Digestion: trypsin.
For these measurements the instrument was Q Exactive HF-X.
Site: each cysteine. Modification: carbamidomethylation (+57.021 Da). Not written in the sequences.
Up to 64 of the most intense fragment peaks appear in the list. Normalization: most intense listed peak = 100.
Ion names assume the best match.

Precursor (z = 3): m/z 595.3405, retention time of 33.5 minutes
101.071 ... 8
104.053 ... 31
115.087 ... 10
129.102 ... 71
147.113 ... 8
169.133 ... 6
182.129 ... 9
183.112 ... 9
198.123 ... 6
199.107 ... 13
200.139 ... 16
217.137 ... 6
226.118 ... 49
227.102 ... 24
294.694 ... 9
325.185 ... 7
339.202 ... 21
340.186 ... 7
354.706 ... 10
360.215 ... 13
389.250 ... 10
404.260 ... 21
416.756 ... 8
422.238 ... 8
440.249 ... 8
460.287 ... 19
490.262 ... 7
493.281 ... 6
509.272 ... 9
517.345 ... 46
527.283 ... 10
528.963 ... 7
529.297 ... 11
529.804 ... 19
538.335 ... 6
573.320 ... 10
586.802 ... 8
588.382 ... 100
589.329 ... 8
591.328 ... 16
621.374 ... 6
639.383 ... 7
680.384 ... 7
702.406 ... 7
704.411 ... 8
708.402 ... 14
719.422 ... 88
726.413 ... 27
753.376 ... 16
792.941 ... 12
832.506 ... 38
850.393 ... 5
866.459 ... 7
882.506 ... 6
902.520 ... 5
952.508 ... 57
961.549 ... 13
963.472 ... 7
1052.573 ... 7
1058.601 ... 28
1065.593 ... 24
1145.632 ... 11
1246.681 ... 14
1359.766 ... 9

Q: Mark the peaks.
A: 147.11 = y1 +K, 404.26 = y3 +TR, 517.35 = y4 +L, 588.38 = y5 +A, 294.69 = y5(2+), 719.42 = y6 +M, 360.22 = y6(2+), 832.51 = y7 +L, 416.76 = y7(2+), 961.55 = y8 +E, 1058.60 = y9 +P, 529.80 = y9(2+), 1145.63 = y10 +S, 573.32 = y10(2+), 1246.68 = y11 +T, 1359.77 = y12 +L, 680.38 = y12(2+), 792.94 = y14(2+) +PQ, 528.96 = y14(3+), 200.14 = b2 +KA, 538.34 = b5 +PQL, 639.38 = b6 +T, 726.41 = b7 +S, 952.51 = b9 +PE, 1065.59 = b10 +L, 129.10 = y1-18, 182.13 = b2-18, 183.11 = b2-17, 621.37 = b6-18, 708.40 = b7-18, 354.71 = b7-18(2+), 198.12 = PQ-28 internal, 199.11 = PE-28 internal, 226.12 = PQ internal, 227.10 = PE internal, 339.20 = PQL internal, 340.19 = PEL internal, 440.25 = PQLT internal, 527.28 = PQLTS internal, 101.07 = imm Q, 104.05 = imm M, 529.30 = y14(3+)+i

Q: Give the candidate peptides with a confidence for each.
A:
* KAPQLTSPELMALTRK | 99%